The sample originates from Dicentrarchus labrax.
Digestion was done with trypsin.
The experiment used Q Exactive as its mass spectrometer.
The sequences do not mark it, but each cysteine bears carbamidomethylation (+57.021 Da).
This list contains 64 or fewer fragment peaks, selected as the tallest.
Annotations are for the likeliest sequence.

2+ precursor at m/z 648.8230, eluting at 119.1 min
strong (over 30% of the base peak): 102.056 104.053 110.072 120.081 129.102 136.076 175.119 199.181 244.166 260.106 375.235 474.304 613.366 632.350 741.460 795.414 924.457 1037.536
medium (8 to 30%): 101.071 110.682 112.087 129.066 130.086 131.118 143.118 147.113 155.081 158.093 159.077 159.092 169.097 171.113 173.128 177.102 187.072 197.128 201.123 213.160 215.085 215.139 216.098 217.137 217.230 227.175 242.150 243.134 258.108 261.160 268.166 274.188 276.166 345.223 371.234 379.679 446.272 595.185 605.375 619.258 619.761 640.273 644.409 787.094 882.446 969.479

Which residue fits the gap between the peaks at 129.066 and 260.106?
Here the gap is 131.040, a match for methionine (M) with its residue mass of 131.040.

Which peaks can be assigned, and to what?
y1 +R = 175.119 | y3 +GL = 345.223 | y4 +T = 446.272 | y5 +W = 632.350 | y6 +Y = 795.414 | y7 +E = 924.457 | y8 +L = 1037.536 | b2 +AG = 129.066 | b3 +M = 260.106 | y1-NH3 = 158.093 | a2 = 101.071 | Imm-E = 102.056 | Imm-M = 104.053 | Imm-R-NH3 = 112.087 | Imm-Y = 136.076 | Imm-W = 159.092

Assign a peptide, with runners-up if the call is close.
AGMLEYWTGLR (99%)

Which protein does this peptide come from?
peptidylprolyl isomerase (A0A8P4GMZ3), residues 232 to 242; the same sequence is also encoded elsewhere (other genes: 4).

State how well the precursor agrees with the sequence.
The calculated m/z comes out at 648.8239, for an error of -1.4 ppm.

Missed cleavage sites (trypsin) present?
Missed sites: 0.

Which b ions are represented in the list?
b2 and b3.